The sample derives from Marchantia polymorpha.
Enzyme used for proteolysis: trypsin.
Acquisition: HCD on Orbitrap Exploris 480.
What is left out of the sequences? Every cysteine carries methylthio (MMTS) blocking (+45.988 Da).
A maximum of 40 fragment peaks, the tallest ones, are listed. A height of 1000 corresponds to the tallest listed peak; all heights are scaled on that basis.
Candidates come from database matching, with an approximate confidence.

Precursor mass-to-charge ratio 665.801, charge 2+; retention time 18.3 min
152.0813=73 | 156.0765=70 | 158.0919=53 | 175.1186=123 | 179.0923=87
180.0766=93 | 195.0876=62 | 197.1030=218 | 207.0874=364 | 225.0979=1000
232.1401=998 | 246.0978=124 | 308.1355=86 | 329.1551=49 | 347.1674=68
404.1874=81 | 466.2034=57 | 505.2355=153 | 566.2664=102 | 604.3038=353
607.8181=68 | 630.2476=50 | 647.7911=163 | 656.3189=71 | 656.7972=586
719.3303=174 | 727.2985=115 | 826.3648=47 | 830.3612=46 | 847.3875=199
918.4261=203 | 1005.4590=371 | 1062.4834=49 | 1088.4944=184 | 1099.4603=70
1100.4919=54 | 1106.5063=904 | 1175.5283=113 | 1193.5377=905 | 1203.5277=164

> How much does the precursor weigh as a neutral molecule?
1329.587 Da [(m/z − 1.00728) × 2].

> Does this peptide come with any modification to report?
Yes, the following: deamidation on N11.

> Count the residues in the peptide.
It has 13 residues.

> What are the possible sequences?
HSTSAQDVTGN[+0.9840]GR (confidence 99%)

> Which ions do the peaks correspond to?
- y1-NH3, 158.0919
- y1, 175.1186
- a2, 197.1030
- b2-H2O, 207.0874
- b2, 225.0979
- y2, 232.1401
- b3-H2O, 308.1355
- y3-H2O, 329.1551
- y3, 347.1674
- y4, 404.1874
- b5-H2O, 466.2034
- y5, 505.2355
- y6, 604.3038
- precursor-H2O²⁺, 656.7972
- y7, 719.3303
- b7, 727.2985
- b8, 826.3648
- y8-NH3, 830.3612
- y8, 847.3875
- y9, 918.4261
- y10, 1005.4590
- y11-H2O, 1088.4944
- b11, 1099.4603
- y11, 1106.5063
- y12-H2O, 1175.5283
- y12, 1193.5377

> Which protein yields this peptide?
t-SNARE coiled-coil homology domain-containing protein (Mp_7g13190, A0AAF6BZ30), residues 11 to 23; it is shared, with other genes numbering 1.

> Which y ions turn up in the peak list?
y1, y2, y3, y4, y5, y6, y7, y8, y9, y10, y11 and y12.

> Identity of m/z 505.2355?
m/z 505.2355: y5, the last 5 residues (TGNGR), charge 1+.